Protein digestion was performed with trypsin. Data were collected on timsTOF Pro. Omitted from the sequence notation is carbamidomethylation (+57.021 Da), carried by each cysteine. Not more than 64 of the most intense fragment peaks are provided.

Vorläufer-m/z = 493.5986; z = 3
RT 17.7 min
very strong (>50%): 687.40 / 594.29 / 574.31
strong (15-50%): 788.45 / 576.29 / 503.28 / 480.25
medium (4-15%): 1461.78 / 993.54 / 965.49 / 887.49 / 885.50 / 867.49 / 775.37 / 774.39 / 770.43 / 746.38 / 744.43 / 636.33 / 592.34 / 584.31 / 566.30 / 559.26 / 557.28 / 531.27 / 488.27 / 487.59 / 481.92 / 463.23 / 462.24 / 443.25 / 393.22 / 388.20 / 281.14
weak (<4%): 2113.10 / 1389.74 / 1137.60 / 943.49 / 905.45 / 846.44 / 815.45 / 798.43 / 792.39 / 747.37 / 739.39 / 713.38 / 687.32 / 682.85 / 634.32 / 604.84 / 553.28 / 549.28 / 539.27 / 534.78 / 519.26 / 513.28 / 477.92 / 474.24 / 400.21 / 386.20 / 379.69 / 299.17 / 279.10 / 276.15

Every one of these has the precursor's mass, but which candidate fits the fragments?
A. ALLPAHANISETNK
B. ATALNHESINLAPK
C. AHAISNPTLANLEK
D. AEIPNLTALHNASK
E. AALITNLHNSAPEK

It's C: AHAISNPTLANLEK. Matched fragment ions of the b and y series: 1 for A, 0 for B, 11 for C, 2 for D and 1 for E.

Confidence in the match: almost certain, 99%
Fragment assignments:
mz,ion
276.15,y2 +EK
503.28,y4 +NL
574.31,y5 +A
687.40,y6 +L
788.45,y7 +T
885.50,y8 +P
443.25,y8 2+
393.22,b4
480.25,b5 +S
594.29,b6 +N
792.39,b8 +PT
557.28,y5-NH3
770.43,y7-H2O
867.49,y8-H2O
534.78,y10-H2O 2+
1389.74,y13-H2O
774.39,b8-H2O
775.37,b8-NH3
566.30,a6
487.59,precursor-H2O 3+
386.20,AISN internal
400.21,TLAN internal